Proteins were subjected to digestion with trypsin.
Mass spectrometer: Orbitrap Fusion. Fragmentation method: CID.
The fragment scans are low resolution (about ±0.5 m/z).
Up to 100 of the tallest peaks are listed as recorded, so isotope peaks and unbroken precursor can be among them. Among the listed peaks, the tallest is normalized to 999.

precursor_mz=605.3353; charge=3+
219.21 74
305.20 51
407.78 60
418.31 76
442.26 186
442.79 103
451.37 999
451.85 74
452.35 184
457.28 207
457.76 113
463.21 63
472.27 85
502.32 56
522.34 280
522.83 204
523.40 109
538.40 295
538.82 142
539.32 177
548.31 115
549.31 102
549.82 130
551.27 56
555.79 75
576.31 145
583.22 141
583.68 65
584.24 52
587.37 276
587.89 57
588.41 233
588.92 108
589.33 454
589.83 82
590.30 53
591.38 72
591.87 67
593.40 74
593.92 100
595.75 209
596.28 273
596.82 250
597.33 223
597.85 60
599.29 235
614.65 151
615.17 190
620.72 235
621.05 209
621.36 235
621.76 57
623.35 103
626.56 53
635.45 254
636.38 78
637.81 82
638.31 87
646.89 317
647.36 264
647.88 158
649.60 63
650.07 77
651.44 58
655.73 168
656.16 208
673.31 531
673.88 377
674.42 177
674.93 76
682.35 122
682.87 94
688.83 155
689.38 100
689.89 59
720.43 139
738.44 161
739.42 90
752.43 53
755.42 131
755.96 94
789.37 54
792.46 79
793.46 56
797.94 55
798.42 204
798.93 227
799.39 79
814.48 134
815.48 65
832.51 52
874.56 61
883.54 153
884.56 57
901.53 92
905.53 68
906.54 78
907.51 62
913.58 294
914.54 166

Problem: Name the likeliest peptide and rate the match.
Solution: [+304.2054]-AAYFGVYDTAK[+304.2054], 0.99

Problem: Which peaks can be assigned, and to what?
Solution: 451.37 [y1]; 522.34 [y2]; 623.35 [y3]; 738.44 [y4]; 901.53 [y5]; 814.48 [b5]; 913.58 [b6]; 457.28 [b6²⁺]; 538.82 [b7²⁺]; 596.28 [b8²⁺]; 646.89 [b9²⁺]; 682.35 [b10²⁺]; 673.31 [b10-H2O²⁺]; 815.48 [b5 M+1]; 914.54 [b6 M+1]

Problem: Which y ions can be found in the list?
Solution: y1, y2, y3, y4 and y5.

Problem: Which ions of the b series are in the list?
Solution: b5, b6, b7, b8, b9 and b10.

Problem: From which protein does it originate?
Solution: ADP/ATP translocase 1 (Slc25a4, P48962), residues 189 to 199.